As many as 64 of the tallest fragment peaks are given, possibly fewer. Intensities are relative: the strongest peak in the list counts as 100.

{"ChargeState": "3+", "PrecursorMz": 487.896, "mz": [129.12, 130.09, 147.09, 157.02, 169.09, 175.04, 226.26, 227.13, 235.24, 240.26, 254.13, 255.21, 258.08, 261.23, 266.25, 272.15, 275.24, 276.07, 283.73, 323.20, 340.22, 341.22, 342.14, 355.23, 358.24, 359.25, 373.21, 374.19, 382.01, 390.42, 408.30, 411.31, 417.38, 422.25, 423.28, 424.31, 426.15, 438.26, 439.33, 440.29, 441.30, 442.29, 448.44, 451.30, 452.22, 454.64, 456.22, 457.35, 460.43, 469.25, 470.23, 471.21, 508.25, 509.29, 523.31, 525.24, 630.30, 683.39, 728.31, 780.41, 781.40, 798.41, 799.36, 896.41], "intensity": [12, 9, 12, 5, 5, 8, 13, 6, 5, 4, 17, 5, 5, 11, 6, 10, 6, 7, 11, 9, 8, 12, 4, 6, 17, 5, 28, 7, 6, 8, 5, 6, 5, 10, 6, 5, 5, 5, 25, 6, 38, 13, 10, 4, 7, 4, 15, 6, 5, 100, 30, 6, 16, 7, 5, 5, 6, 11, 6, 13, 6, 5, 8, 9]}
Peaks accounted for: 147.09 -> y1 +K | 276.07 -> y2 +E | 373.21 -> y3 +P | 728.31 -> y6 +SST[+79.9663] | 799.36 -> y7 +A | 896.41 -> y8 +P | 254.13 -> b2 +RP | 341.22 -> b3 +S | 469.25 -> b4 +Q | 283.73 -> b5^2+ +P | 411.31 -> b8^2+ +PAS | 355.23 -> y3-H2O | 456.22 -> y4-H3PO4 | 272.15 -> y5-H3PO4^2+ | 630.30 -> y6-H3PO4 | 798.41 -> y8-H3PO4 | 451.30 -> b4-H2O | 452.22 -> b4-NH3 | 441.30 -> a4 | 129.12 -> a1 or y1-H2O | 226.26 -> a2 or b4-H2O^2+ | 323.20 -> b3-H2O or b6-H2O^2+ | 448.44 -> y9-H3PO4^2+ or y8^2+ | 374.19 -> y3 isotope | 457.35 -> y4-H3PO4 isotope | 470.23 -> b4 isotope
Plausible peptides:
- RPSQPPASST[+79.9663]PEK (confidence 85%)
- RPSQPPASS[+79.9663]TPEK (confidence 10%)
The peaks do not settle the modification site.
Modifications: phosphorylation on T10; Molecular formula: C58H97N18O24P; Monoisotopic mass: 1460.6661 Da; Intensity explained: 58%; Backbone bonds with an ion: 10 of 12; Protein match: Protein unc-13 homolog C (Unc13c, Q8K0T7); Location: 502-514; Measured neutral mass: 1460.666 Da; Residues whose order the peaks leave open: R1-P2, S9-T10

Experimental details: Organism: Mus musculus. The experiment used Orbitrap Fusion Lumos as its mass spectrometer. Low-resolution MS/MS; allow 0.5 m/z on fragment masses.